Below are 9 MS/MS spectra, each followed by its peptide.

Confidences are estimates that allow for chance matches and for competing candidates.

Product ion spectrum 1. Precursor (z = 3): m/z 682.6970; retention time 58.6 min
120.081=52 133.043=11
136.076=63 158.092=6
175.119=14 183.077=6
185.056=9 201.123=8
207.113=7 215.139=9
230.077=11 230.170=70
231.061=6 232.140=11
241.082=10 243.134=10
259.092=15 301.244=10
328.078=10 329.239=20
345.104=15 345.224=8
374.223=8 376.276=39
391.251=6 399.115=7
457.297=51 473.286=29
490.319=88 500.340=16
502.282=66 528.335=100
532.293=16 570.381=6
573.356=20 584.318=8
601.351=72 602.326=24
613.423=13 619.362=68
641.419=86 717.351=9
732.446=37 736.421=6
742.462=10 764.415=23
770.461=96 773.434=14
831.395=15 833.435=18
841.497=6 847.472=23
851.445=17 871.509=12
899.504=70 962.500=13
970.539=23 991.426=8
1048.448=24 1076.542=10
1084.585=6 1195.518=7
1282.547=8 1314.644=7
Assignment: (tmt)-VQALEEANN(deam)DLENK(tmt) (confidence 0.98)
PTMs: a TMT 6/10/11-plex tag on the N-terminus, deamidation on N9 and a TMT 6/10/11-plex tag on K14 | Precursor mass error: +0.4 ppm
Peak assignments:
120.081=52(?) 133.043=11(?)
136.076=63(?) 158.092=6(?)
175.119=14(?) 183.077=6(?)
185.056=9(?) 201.123=8(?)
207.113=7(?) 215.139=9(internal LE-CO)
230.077=11(internal NN(deam)) 230.170=70(cleaved tag)
231.061=6(internal N(deam)D) 232.140=11(?)
241.082=10(internal EE-H2O) 243.134=10(internal LE)
259.092=15(internal EE) 301.244=10(a(1))
328.078=10(?) 329.239=20(b(1))
345.104=15(internal NN(deam)D) 345.224=8(?)
374.223=8(?) 376.276=39(y(1))
391.251=6(?) 399.115=7(?)
457.297=51(b(2)) 473.286=29(?)
490.319=88(y(2)) 500.340=16(a(3))
502.282=66(?) 528.335=100(b(3))
532.293=16(?) 570.381=6(?)
573.356=20(?) 584.318=8(?)
601.351=72(y(3)-H2O) 602.326=24(?)
613.423=13(a(4)) 619.362=68(y(3))
641.419=86(b(4)) 717.351=9(?)
732.446=37(y(4)) 736.421=6(?)
742.462=10(a(5)) 764.415=23(?)
770.461=96(b(5)) 773.434=14(?)
831.395=15(?) 833.435=18(?)
841.497=6(?) 847.472=23(y(5))
851.445=17(?) 871.509=12(a(6))
899.504=70(b(6)) 962.500=13(y(6))
970.539=23(b(7)) 991.426=8(?)
1048.448=24(?) 1076.542=10(y(7))
1084.585=6(b(8)) 1195.518=7(?)
1282.547=8(?) 1314.644=7(b(10))

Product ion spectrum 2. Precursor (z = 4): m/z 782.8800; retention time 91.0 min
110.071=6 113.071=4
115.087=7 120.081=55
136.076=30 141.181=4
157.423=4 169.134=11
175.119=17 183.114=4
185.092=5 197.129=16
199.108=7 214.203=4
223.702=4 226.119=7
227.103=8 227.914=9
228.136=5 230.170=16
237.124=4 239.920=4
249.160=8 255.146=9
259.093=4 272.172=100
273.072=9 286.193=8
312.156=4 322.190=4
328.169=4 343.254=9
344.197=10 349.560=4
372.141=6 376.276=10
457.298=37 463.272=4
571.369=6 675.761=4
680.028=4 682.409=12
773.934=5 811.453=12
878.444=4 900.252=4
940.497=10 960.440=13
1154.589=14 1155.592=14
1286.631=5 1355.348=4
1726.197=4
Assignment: (tmt)-LNPQEEVDMPVFFYIDPEFAEDPR at M+2 (confidence 0.90)
PTMs: a TMT 6/10/11-plex tag on the N-terminus
Peak assignments:
110.071=6(?) 113.071=4(?)
115.087=7(?) 120.081=55(imm F)
136.076=30(imm Y) 141.181=4(?)
157.423=4(?) 169.134=11(internal PV-CO)
175.119=17(y(1)) 183.114=4(?)
185.092=5(?) 197.129=16(internal PV)
199.108=7(internal PE-CO) 214.203=4(?)
223.702=4(?) 226.119=7(internal PQ)
227.103=8(internal PE) 227.914=9(?)
228.136=5(?) 230.170=16(cleaved tag)
237.124=4(?) 239.920=4(?)
249.160=8(?) 255.146=9(y(2)-NH3)
259.093=4(internal EE) 272.172=100(y(2))
273.072=9(?) 286.193=8(?)
312.156=4(?) 322.190=4(?)
328.169=4(internal MPV) 343.254=9(b(1))
344.197=10(internal PVF) 349.560=4(?)
372.141=6(?) 376.276=10(?)
457.298=37(b(2)) 463.272=4(?)
571.369=6(?) 675.761=4(?)
680.028=4(?) 682.409=12(b(4))
773.934=5(?) 811.453=12(b(5))
878.444=4(?) 900.252=4(?)
940.497=10(b(6)) 960.440=13(y(8))
1154.589=14(b(8)) 1155.592=14(b(8)+i)
1286.631=5(?) 1355.348=4(?)
1726.197=4(?)

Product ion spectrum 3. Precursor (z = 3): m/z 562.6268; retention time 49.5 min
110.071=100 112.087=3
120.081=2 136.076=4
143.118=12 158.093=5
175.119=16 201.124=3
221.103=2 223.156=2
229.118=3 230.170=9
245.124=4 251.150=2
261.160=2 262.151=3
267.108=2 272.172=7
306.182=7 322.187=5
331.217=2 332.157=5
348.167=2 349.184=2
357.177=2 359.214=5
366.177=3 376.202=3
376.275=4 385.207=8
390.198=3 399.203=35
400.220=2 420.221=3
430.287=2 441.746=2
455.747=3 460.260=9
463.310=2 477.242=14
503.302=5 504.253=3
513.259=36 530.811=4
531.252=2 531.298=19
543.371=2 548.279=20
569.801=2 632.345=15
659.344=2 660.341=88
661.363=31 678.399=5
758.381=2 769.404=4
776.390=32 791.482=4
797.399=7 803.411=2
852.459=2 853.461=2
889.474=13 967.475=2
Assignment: (tmt)-ETAEHLDLAGASSR (confidence 0.99)
PTMs: a TMT 6/10/11-plex tag on the N-terminus | Precursor mass error: +0.2 ppm
Peak assignments:
110.071=100(imm H) 112.087=3(imm R-NH3)
120.081=2(?) 136.076=4(?)
143.118=12(?) 158.093=5(y(1)-NH3)
175.119=16(y(1)) 201.124=3(internal LD-CO)
221.103=2(?) 223.156=2(internal HL-CO)
229.118=3(internal LD) 230.170=9(cleaved tag)
245.124=4(y(2)-NH3) 251.150=2(internal HL)
261.160=2(?) 262.151=3(y(2))
267.108=2(internal EH) 272.172=7(?)
306.182=7(?) 322.187=5(?)
331.217=2(a(1)) 332.157=5(y(3)-NH3)
348.167=2(?) 349.184=2(y(3))
357.177=2(internal DLAG) 359.214=5(b(1))
366.177=3(internal HLD) 376.202=3(?)
376.275=4(?) 385.207=8(?)
390.198=3(b(5)-H2O^2) 399.203=35(b(5)^2)
400.220=2(?) 420.221=3(y(4))
430.287=2(?) 441.746=2(?)
455.747=3(b(6)^2) 460.260=9(b(2))
463.310=2(?) 477.242=14(y(5))
503.302=5(a(3)) 504.253=3(b(7)-H2O^2)
513.259=36(b(7)^2) 530.811=4(?)
531.252=2(y(6)-NH3) 531.298=19(b(3))
543.371=2(?) 548.279=20(y(6))
569.801=2(b(8)^2) 632.345=15(a(4))
659.344=2(?) 660.341=88(b(4))
661.363=31(y(7)) 678.399=5(?)
758.381=2(y(8)-H2O) 769.404=4(a(5))
776.390=32(y(8)) 791.482=4(?)
797.399=7(b(5)) 803.411=2(?)
852.459=2(?) 853.461=2(?)
889.474=13(y(9)) 967.475=2(?)

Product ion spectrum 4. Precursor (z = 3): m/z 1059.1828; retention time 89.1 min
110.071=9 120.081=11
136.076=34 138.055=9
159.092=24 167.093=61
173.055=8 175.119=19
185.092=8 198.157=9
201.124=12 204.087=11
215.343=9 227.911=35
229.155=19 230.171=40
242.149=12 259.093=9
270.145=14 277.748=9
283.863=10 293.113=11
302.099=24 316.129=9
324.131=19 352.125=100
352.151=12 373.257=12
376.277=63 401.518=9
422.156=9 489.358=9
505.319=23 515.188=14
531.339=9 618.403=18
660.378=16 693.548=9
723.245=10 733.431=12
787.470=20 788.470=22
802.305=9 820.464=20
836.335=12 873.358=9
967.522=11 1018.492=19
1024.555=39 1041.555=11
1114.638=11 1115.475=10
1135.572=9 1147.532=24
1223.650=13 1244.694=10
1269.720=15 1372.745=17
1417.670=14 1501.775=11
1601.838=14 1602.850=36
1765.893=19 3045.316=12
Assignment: DGEYEELLNSSSISSLLDAQGFSDLEK(tmt) (confidence 0.90)
PTMs: a TMT 6/10/11-plex tag on K27 | Precursor mass error: -0.9 ppm
Peak assignments:
110.071=9(?) 120.081=11(imm F)
136.076=34(imm Y) 138.055=9(?)
159.092=24(?) 167.093=61(?)
173.055=8(b(2)) 175.119=19(?)
185.092=8(?) 198.157=9(?)
201.124=12(?) 204.087=11(?)
215.343=9(?) 227.911=35(?)
229.155=19(?) 230.171=40(cleaved tag)
242.149=12(?) 259.093=9(?)
270.145=14(?) 277.748=9(?)
283.863=10(?) 293.113=11(?)
302.099=24(b(3)) 316.129=9(?)
324.131=19(?) 352.125=100(?)
352.151=12(?) 373.257=12(?)
376.277=63(y(1)) 401.518=9(?)
422.156=9(internal EYE) 489.358=9(?)
505.319=23(y(2)) 515.188=14(?)
531.339=9(?) 618.403=18(y(3))
660.378=16(?) 693.548=9(?)
723.245=10(b(6)) 733.431=12(y(4))
787.470=20(?) 788.470=22(?)
802.305=9(?) 820.464=20(y(5))
836.335=12(b(7)) 873.358=9(?)
967.522=11(?) 1018.492=19(?)
1024.555=39(y(7)) 1041.555=11(?)
1114.638=11(?) 1115.475=10(?)
1135.572=9(?) 1147.532=24(?)
1223.650=13(y(9)) 1244.694=10(?)
1269.720=15(?) 1372.745=17(?)
1417.670=14(?) 1501.775=11(?)
1601.838=14(?) 1602.850=36(?)
1765.893=19(?) 3045.316=12(?)

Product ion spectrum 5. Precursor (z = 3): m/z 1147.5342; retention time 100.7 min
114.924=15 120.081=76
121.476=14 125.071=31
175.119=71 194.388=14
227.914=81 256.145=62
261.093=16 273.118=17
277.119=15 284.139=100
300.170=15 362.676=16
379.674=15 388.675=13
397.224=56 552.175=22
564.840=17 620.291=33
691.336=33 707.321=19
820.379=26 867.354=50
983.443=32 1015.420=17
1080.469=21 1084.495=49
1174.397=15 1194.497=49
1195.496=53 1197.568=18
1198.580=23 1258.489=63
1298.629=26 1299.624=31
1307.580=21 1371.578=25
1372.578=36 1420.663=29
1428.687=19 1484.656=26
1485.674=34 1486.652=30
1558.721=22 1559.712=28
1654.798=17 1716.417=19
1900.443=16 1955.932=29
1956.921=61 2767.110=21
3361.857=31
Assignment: (tmt)-GM(ox)GESC(cam)FEDLLPWLMETLTYEQSSVDR at M+2 (confidence 0.99)
PTMs: a TMT 6/10/11-plex tag on the N-terminus, oxidation on M2 and carbamidomethylation on C6
Peak assignments:
114.924=15(?) 120.081=76(imm F)
121.476=14(?) 125.071=31(?)
175.119=71(y(1)) 194.388=14(?)
227.914=81(?) 256.145=62(?)
261.093=16(?) 273.118=17(y(2)-NH3)
277.119=15(?) 284.139=100(?)
300.170=15(?) 362.676=16(?)
379.674=15(?) 388.675=13(?)
397.224=56(internal LPW) 552.175=22(internal C(cam)FED)
564.840=17(?) 620.291=33(b(4))
691.336=33(y(6)) 707.321=19(b(5))
820.379=26(y(7)) 867.354=50(b(6))
983.443=32(y(8)) 1015.420=17(?)
1080.469=21(?) 1084.495=49(y(9))
1174.397=15(?) 1194.497=49(b(9)-CH4SO)
1195.496=53(b(9)-CH4SO+i) 1197.568=18(y(10))
1198.580=23(y(10)+i) 1258.489=63(b(9))
1298.629=26(y(11)) 1299.624=31(y(11)+i)
1307.580=21(b(10)-CH4SO) 1371.578=25(b(10))
1372.578=36(b(10)+i) 1420.663=29(b(11)-CH4SO)
1428.687=19(?) 1484.656=26(b(11))
1485.674=34(?) 1486.652=30(?)
1558.721=22(y(13)) 1559.712=28(y(13)+i)
1654.798=17(?) 1716.417=19(?)
1900.443=16(?) 1955.932=29(?)
1956.921=61(?) 2767.110=21(?)
3361.857=31(?)

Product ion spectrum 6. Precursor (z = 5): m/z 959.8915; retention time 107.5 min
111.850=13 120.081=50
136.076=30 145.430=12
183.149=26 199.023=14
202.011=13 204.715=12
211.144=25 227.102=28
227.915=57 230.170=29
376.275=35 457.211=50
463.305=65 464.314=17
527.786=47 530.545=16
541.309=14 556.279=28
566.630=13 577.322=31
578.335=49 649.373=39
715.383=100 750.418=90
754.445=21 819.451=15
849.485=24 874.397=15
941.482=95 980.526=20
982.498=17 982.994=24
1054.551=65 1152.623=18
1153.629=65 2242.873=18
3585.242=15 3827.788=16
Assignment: (tmt)-VQEEPELVFTLGDC(cam)DVIQALDLSVPLMDVGETAMVTADSK(tmt) at M+2 (confidence 0.90)
PTMs: a TMT 6/10/11-plex tag on the N-terminus, carbamidomethylation on C14 and a TMT 6/10/11-plex tag on K40
Peak assignments:
111.850=13(?) 120.081=50(imm F)
136.076=30(?) 145.430=12(?)
183.149=26(internal PL-CO) 199.023=14(?)
202.011=13(?) 204.715=12(?)
211.144=25(internal PL) 227.102=28(internal EP)
227.915=57(?) 230.170=29(cleaved tag)
376.275=35(y(1)) 457.211=50(internal PLMD)
463.305=65(y(2)) 464.314=17(?)
527.786=47(?) 530.545=16(?)
541.309=14(?) 556.279=28(internal PLMDV)
566.630=13(?) 577.322=31(?)
578.335=49(y(3)) 649.373=39(y(4))
715.383=100(b(4)) 750.418=90(y(5))
754.445=21(?) 819.451=15(?)
849.485=24(y(6)) 874.397=15(?)
941.482=95(b(6)) 980.526=20(y(7))
982.498=17(?) 982.994=24(?)
1054.551=65(b(7)) 1152.623=18(y(9))
1153.629=65(b(8)) 2242.873=18(?)
3585.242=15(?) 3827.788=16(?)

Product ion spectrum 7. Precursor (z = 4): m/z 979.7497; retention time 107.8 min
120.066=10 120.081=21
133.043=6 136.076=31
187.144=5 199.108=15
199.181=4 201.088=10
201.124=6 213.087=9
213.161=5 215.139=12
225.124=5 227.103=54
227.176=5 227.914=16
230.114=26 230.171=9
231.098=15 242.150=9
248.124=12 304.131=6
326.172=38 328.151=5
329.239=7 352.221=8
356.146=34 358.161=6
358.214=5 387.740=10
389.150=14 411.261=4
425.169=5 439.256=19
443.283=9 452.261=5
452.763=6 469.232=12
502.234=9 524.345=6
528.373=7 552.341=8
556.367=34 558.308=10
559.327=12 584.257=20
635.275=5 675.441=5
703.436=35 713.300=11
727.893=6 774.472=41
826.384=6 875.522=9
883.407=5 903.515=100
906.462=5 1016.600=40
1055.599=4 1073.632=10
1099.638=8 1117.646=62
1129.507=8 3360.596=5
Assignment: (tmt)-VNLFAELTPEEIDELGYTLYC(cam)SLSEPEVLLQT at M+1 (confidence 0.90)
PTMs: a TMT 6/10/11-plex tag on the N-terminus and carbamidomethylation on C21
Peak assignments:
120.066=10(y(1)) 120.081=21(imm F)
133.043=6(imm C(cam)) 136.076=31(imm Y)
187.144=5(internal LT-CO) 199.108=15(internal TP)
199.181=4(internal LL-CO) 201.088=10(internal AE)
201.124=6(internal SL) 213.087=9(?)
213.161=5(internal VL) 215.139=12(internal LT)
225.124=5(?) 227.103=54(internal PE)
227.176=5(internal LL) 227.914=16(?)
230.114=26(y(2)-H2O) 230.171=9(cleaved tag)
231.098=15(y(2)-NH3) 242.150=9(internal LQ)
248.124=12(y(2)) 304.131=6(?)
326.172=38(internal PEV) 328.151=5(internal TPE)
329.239=7(b(1)) 352.221=8(?)
356.146=34(internal PEE) 358.161=6(internal EID)
358.214=5(?) 387.740=10(?)
389.150=14(?) 411.261=4(?)
425.169=5(?) 439.256=19(internal PEVL)
443.283=9(b(2)) 452.261=5(?)
452.763=6(?) 469.232=12(internal PEEI)
502.234=9(?) 524.345=6(?)
528.373=7(a(3)) 552.341=8(internal PEVLL)
556.367=34(b(3)) 558.308=10(?)
559.327=12(?) 584.257=20(internal PEEID)
635.275=5(?) 675.441=5(a(4))
703.436=35(b(4)) 713.300=11(internal PEEIDE)
727.893=6(?) 774.472=41(b(5))
826.384=6(?) 875.522=9(a(6))
883.407=5(?) 903.515=100(b(6))
906.462=5(?) 1016.600=40(b(7))
1055.599=4(?) 1073.632=10(?)
1099.638=8(b(8)-H2O) 1117.646=62(b(8))
1129.507=8(?) 3360.596=5(?)

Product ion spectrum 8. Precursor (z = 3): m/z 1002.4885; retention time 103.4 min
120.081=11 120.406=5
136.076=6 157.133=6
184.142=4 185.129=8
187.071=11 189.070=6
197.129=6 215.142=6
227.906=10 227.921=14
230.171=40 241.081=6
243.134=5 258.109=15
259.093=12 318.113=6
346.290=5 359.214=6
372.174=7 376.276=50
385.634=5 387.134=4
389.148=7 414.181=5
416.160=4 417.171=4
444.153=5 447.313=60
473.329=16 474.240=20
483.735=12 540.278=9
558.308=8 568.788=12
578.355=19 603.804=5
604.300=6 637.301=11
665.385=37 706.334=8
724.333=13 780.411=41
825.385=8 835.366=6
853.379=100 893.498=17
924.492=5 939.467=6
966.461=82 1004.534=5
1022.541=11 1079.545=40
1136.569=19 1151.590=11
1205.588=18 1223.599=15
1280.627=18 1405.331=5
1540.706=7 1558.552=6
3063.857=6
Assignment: (tmt)-EDYSEIIGSMGEALEEELDSMAK(tmt) at M+1 (confidence 0.99)
PTMs: a TMT 6/10/11-plex tag on the N-terminus and a TMT 6/10/11-plex tag on K23
Peak assignments:
120.081=11(?) 120.406=5(?)
136.076=6(imm Y) 157.133=6(internal AL-CO)
184.142=4(?) 185.129=8(internal AL)
187.071=11(internal GE) 189.070=6(internal MG)
197.129=6(?) 215.142=6(?)
227.906=10(?) 227.921=14(?)
230.171=40(cleaved tag) 241.081=6(internal EE-H2O)
243.134=5(internal EI) 258.109=15(internal GEA)
259.093=12(internal EE) 318.113=6(internal MGE)
346.290=5(?) 359.214=6(b(1))
372.174=7(internal LEE) 376.276=50(y(1))
385.634=5(?) 387.134=4(?)
389.148=7(internal MGEA) 414.181=5(?)
416.160=4(?) 417.171=4(?)
444.153=5(?) 447.313=60(y(2))
473.329=16(?) 474.240=20(b(2))
483.735=12(?) 540.278=9(?)
558.308=8(?) 568.788=12(?)
578.355=19(y(3)) 603.804=5(?)
604.300=6(?) 637.301=11(b(3))
665.385=37(y(4)) 706.334=8(?)
724.333=13(b(4)) 780.411=41(y(5))
825.385=8(a(5)) 835.366=6(b(5)-H2O)
853.379=100(b(5)) 893.498=17(y(6))
924.492=5(?) 939.467=6(?)
966.461=82(b(6)) 1004.534=5(y(7)-H2O)
1022.541=11(y(7)) 1079.545=40(b(7))
1136.569=19(b(8)) 1151.590=11(y(8))
1205.588=18(b(9)-H2O) 1223.599=15(b(9))
1280.627=18(y(9)) 1405.331=5(?)
1540.706=7(b(12)) 1558.552=6(?)
3063.857=6(?)

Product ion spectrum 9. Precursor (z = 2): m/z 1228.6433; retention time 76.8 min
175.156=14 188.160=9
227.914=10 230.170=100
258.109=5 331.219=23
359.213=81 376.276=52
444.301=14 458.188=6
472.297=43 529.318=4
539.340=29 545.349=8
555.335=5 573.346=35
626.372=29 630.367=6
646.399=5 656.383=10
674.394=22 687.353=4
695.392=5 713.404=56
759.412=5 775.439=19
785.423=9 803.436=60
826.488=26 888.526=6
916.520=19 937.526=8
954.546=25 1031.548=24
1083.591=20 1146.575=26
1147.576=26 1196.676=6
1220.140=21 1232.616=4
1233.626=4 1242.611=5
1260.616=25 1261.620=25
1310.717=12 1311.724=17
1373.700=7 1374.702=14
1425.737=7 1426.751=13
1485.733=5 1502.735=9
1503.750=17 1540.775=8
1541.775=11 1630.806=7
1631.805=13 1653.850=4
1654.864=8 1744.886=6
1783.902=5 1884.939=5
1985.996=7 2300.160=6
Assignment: (tmt)-ELTTEIDN(deam)NIEQISSYK(tmt) (confidence 0.99)
PTMs: a TMT 6/10/11-plex tag on the N-terminus, deamidation on N8 and a TMT 6/10/11-plex tag on K17 | Precursor mass error: -0.6 ppm
Peak assignments:
175.156=14(?) 188.160=9(?)
227.914=10(?) 230.170=100(cleaved tag)
258.109=5(internal EQ) 331.219=23(a(1))
359.213=81(b(1)) 376.276=52(y(1))
444.301=14(a(2)) 458.188=6(internal IDN(deam)N)
472.297=43(b(2)) 529.318=4(?)
539.340=29(y(2)) 545.349=8(a(3))
555.335=5(b(3)-H2O) 573.346=35(b(3))
626.372=29(y(3)) 630.367=6(?)
646.399=5(a(4)) 656.383=10(b(4)-H2O)
674.394=22(b(4)) 687.353=4(?)
695.392=5(y(4)-H2O) 713.404=56(y(4))
759.412=5(?) 775.439=19(a(5))
785.423=9(b(5)-H2O) 803.436=60(b(5))
826.488=26(y(5)) 888.526=6(a(6))
916.520=19(b(6)) 937.526=8(y(6)-NH3)
954.546=25(y(6)) 1031.548=24(b(7))
1083.591=20(y(7)) 1146.575=26(b(8))
1147.576=26(b(8)+i) 1196.676=6(y(8))
1220.140=21(precursor-NH3^2) 1232.616=4(a(9))
1233.626=4(a(9)+i) 1242.611=5(b(9)-H2O)
1260.616=25(b(9)) 1261.620=25(b(9)+i)
1310.717=12(y(9)) 1311.724=17(y(9)+i)
1373.700=7(b(10)) 1374.702=14(?)
1425.737=7(y(10)) 1426.751=13(?)
1485.733=5(?) 1502.735=9(b(11))
1503.750=17(?) 1540.775=8(y(11))
1541.775=11(y(11)+i) 1630.806=7(b(12))
1631.805=13(b(12)+i) 1653.850=4(y(12))
1654.864=8(y(12)+i) 1744.886=6(?)
1783.902=5(?) 1884.939=5(?)
1985.996=7(?) 2300.160=6(?)

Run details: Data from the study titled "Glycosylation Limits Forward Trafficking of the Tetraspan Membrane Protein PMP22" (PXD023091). The biological source of the sample is Homo sapiens. Sample conditions: strain: HEK293; material: cell lysate; treatment: anti-myc co-immunoprecipitation (PMP22 bait); extract: anti-myc immunoprecipitate; method: TMT 6-plex, MudPIT LC-MS/MS. Proteins were subjected to digestion with trypsin. Peptides were fragmented with HCD.